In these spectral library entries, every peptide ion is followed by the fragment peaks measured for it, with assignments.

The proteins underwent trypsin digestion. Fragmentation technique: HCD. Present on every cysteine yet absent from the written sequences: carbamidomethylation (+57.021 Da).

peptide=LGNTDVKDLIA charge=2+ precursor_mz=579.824
110.0712 : 7; 120.0807 : 16; 129.1022 : 16; 136.0756 : 21
143.1178 : 8 "a2"; 155.0814 : 8; 157.0970 : 10; 171.0762 : 4
171.1127 : 14 "b2"; 175.1188 : 8; 178.3173 : 14; 183.1490 : 11
185.0920 : 5; 199.1803 : 5; 201.1231 : 6; 203.1389 : 20 "y2"
211.1439 : 4; 212.1028 : 5; 216.0978 : 6; 229.1181 : 6
242.1134 : 24; 268.1654 : 4; 272.1715 : 4; 276.1009 : 4
285.1556 : 11 "b3"; 313.1870 : 6; 327.2026 : 7; 341.1817 : 4
357.2131 : 8 "internal KDL"; 386.2035 : 5 "b4"; 388.1458 : 5 "internal GNTD"; 422.2140 : 8 "b8^2"
427.2422 : 4; 455.7534 : 6; 456.2459 : 9; 458.3086 : 6
464.7585 : 29; 469.7509 : 5 "b9-H2O^2"; 470.2972 : 15 "internal KDLI"; 478.7560 : 4 "b9^2"
483.2202 : 4 "b5-H2O"; 487.2145 : 6; 497.2580 : 7; 501.2305 : 9 "b5"
507.2943 : 20; 512.2951 : 4; 521.2999 : 8; 559.3472 : 11 "y5"
569.3654 : 5; 570.8289 : 10; 571.3083 : 6 "prec-NH3^2"; 582.2875 : 6 "b6-H2O"
583.2720 : 8 "b6-NH3"; 600.2983 : 7 "b6"; 605.3400 : 14; 610.3422 : 4
622.3303 : 8; 623.3317 : 11; 630.3927 : 8; 631.3961 : 10
658.4131 : 7 "y6"; 672.3559 : 8; 674.3834 : 10; 684.3922 : 7
698.3153 : 5; 718.4244 : 10; 723.4260 : 5; 728.3940 : 5 "b7"
730.3361 : 5; 737.3574 : 10; 738.3609 : 10; 745.4196 : 7
746.4232 : 11; 768.3864 : 4; 773.4397 : 8 "y7"; 776.3617 : 4
785.4390 : 8; 786.3982 : 13; 796.3220 : 4; 802.4413 : 27
803.4440 : 59; 825.4095 : 13 "b8-H2O"; 826.3984 : 7 "b8-NH3"; 843.4205 : 52 "b8"
846.4828 : 10; 852.4688 : 4; 874.4879 : 9 "y8"; 885.5150 : 6
900.4204 : 8; 901.4230 : 9; 915.5250 : 4; 916.5283 : 16
928.5093 : 17 "a9"; 938.4940 : 13 "b9-H2O"; 939.4796 : 17 "b9-NH3"; 956.5041 : 100 "b9"
959.5676 : 7; 1045.5518 : 12 "y10"; 1048.4916 : 7; 1120.5334 : 4
Estimated probability: 99%